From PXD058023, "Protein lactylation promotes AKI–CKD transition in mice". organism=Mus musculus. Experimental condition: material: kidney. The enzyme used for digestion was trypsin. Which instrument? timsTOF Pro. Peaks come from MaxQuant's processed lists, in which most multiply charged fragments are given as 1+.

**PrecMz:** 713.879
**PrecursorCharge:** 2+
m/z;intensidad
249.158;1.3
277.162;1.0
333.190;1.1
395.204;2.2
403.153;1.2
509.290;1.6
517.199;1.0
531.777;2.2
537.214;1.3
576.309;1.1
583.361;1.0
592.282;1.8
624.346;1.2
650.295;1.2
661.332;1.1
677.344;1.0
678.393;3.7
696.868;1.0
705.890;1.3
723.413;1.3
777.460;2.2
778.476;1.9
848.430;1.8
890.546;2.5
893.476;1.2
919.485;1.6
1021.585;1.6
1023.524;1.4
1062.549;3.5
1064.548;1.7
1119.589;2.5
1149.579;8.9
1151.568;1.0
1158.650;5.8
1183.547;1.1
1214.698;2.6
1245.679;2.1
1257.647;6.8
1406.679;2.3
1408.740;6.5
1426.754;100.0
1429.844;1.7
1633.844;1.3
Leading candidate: GIHSLAVVLMHSY
ID confidence: fairly high, 90%
Elemental formula: C65H103N17O17S | Matched intensity: 67% | Backbone bonds with an ion: 9 of 12 | Measured neutral mass: 1425.743 Da | Termini: one end was not made by the enzyme | Order not shown by the fragments: G1-H3, L5-A6
Identified fragments: 395.204 b4 | 537.214 y4 | 650.295 y5 | 678.393 b7 | 777.460 b8 | 848.430 y7 | 890.546 b9 | 1021.585 b10 | 1119.589 y10 | 1158.650 b11 | 1245.679 b12 | 1426.754 prec